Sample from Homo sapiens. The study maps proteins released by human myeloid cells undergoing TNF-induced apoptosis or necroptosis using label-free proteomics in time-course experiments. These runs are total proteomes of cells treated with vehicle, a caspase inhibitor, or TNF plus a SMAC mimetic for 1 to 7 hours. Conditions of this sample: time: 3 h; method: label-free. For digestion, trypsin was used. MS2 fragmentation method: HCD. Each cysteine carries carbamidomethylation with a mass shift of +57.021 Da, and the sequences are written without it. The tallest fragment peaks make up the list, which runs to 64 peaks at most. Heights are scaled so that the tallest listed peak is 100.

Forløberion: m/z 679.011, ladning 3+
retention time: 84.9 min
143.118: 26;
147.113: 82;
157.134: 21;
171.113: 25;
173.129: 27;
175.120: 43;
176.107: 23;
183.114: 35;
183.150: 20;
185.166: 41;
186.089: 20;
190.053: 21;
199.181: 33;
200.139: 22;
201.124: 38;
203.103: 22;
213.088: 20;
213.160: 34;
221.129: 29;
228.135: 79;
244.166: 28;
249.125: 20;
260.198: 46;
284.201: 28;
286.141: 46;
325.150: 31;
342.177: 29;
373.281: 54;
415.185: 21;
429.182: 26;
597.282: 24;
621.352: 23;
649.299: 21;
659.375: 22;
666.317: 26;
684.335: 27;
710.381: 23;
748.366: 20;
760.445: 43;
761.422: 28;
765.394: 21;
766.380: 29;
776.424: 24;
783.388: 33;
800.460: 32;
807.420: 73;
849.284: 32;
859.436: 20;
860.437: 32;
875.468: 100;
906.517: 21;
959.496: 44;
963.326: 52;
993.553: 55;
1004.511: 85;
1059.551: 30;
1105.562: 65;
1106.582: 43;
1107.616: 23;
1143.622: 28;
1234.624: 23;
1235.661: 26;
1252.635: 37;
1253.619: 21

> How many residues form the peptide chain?
Length: 18 residues.

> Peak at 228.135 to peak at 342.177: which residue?
Spacing 114.042 -> asparagine (N), residue mass 114.043.

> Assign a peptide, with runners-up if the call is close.
LNNPGSTVFTEDCNILLK
Reliability: 0.99

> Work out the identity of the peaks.
* 875.468 = y7+
* 1004.511 = y8+
* 147.113 = y1+
* 228.135 = b2+
* 1105.562 = y9+
* 373.281 = y3+
* 260.198 = y2+
* 760.445 = y6+
* 1252.635 = y10+
* 325.150 = b3-NH3+
* 342.177 = b3+
* 766.380 = b8-NH3+
* 684.335 = b7+
* 666.317 = b7-H2O+
* 1234.624 = y10-H2O+
* 200.139 = a2+
* 765.394 = b8-H2O+

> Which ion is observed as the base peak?
m/z 875.468: y7+, the last 7 residues (DCNILLK), charge 1+.

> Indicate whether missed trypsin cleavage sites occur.
No, none.

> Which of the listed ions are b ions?
b2, b3 and b7.

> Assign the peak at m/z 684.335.
m/z 684.335 represents b7+, namely the first 7 residues (LNNPGST), charge 1+.